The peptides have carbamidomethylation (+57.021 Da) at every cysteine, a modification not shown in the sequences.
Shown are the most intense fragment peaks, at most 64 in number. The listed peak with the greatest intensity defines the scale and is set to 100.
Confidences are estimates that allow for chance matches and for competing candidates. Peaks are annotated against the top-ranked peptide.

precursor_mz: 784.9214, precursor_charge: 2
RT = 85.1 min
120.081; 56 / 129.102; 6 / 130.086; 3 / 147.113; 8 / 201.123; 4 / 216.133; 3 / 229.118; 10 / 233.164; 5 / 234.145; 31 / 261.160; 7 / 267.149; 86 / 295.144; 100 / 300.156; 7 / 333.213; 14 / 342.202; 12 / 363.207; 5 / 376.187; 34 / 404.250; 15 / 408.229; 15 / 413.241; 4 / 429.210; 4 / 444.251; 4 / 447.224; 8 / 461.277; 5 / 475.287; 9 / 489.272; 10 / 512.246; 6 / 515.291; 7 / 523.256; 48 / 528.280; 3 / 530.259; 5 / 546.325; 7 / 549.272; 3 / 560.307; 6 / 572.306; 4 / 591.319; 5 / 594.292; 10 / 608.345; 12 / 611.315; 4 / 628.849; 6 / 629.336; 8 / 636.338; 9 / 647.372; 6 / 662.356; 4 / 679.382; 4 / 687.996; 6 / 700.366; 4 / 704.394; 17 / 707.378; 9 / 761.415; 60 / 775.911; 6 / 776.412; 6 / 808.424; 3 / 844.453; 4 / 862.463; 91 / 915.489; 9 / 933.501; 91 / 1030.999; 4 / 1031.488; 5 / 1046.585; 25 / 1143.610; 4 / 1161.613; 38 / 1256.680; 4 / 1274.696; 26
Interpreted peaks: 147.113 y(1), 234.145 y(2), 333.213 y(3), 404.250 y(4), 475.287 y(5), 546.325 y(6), 647.372 y(7), 704.394 y(8), 761.415 y(9), 862.463 y(10), 933.501 y(11), 1046.585 y(12), 1161.613 y(13), 1274.696 y(14), 295.144 b(2), 408.229 b(3), 523.256 b(4), 636.338 b(5), 707.378 b(6), 808.424 b(7), 129.102 y(1)-H2O, 130.086 y(1)-NH3, 216.133 y(2)-H2O, 844.453 y(10)-H2O, 915.489 y(11)-H2O, 1143.610 y(13)-H2O, 572.306 y(13)-H2O++, 1256.680 y(14)-H2O, 628.849 y(14)-H2O++, 629.336 y(14)-NH3++, 267.149 a(2), 608.345 a(5), 679.382 a(6), 775.911 precursor-H2O++, 776.412 precursor-NH3++, 201.123 internal-LD-CO, 229.118 internal-LD, 233.164 internal-FL-CO, 261.160 internal-FL, 300.156 internal-DLA, 342.202 internal-LDL, 376.187 internal-FLD, 413.241 internal-LDLA, 489.272 internal-FLDL, 120.081 immonium F
Ranking:
1. FFLDLATGGTAAAVSK	99%
PTMs: none | Calculated monoisotopic mass: 1567.8246 Da | Explained intensity: 91% | Backbone bonds with an ion: 14 of 15 | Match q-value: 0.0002 | Measured neutral mass: 1567.828 Da

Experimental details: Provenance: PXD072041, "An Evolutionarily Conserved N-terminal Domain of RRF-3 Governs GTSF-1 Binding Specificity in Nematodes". Species in the dataset: Caenorhabditis briggsae and Pristionchus pacificus. The study tests whether the nematode GTSF-1 binds the RNA-dependent RNA polymerase RRF-3, rather than PIWI, across nematode species, and maps the binding domain. Immunoprecipitation with mass spectrometry of GTSF-1 from gravid adult lysates of C. briggsae and P. pacificus was compared with rabbit IgG control pull-downs or gtsf-1 deletion animals, with 4 biological replicates. Conditions of this sample: material: whole animals (gravid adults); genotype: wild type; treatment: IgG control (rabbit IgG); time: adult; extract: immunoprecipitation. The protease used was trypsin. Note that the data were acquired on Q Exactive Plus with HCD fragmentation.